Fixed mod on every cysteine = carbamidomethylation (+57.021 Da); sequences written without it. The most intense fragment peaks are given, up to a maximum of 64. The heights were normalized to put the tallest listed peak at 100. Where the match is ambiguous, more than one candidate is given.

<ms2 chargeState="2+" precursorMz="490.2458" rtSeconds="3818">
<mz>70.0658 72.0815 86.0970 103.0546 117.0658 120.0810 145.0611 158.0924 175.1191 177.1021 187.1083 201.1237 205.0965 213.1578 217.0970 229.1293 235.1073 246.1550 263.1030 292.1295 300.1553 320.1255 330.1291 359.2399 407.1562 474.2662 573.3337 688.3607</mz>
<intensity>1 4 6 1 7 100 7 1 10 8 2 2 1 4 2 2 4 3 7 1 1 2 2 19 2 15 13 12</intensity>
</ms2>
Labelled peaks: 175.1191 is y1 | 246.1550 is y2 | 359.2399 is y3 | 474.2662 is y4 | 573.3337 is y5 | 688.3607 is y6 | 145.0611 is b2 | 292.1295 is b3 | 407.1562 is b4 | 158.0924 is y1-NH3 | 229.1293 is y2-NH3 | 117.0658 is a2 | 177.1021 is int. GF-CO | 205.0965 is int. GF | 235.1073 is int. FD-CO | 263.1030 is int. FD | 300.1553 is int. DIA | 320.1255 is int. GFD | 330.1291 is int. DVD | 72.0815 is immonium V | 86.0970 is immonium L/I | 120.0810 is immonium F
Top candidate: SGFDVDIAR
Match probability: 99%
Modifications: none
Calculated monoisotopic mass: 978.4771 Da
Precursor error: -0.0 ppm
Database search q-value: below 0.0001
Order not fixed by the main ion series: S1-G2

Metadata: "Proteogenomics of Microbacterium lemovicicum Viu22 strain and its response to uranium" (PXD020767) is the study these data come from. The sample was taken from Microbacterium sp. LEw-1055. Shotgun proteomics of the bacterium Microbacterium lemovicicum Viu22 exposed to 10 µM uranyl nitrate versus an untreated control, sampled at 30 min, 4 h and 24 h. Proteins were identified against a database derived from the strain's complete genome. The sample: strain: Viu22. The peptides come from proteins digested with trypsin. Instrument used: Q Exactive HF.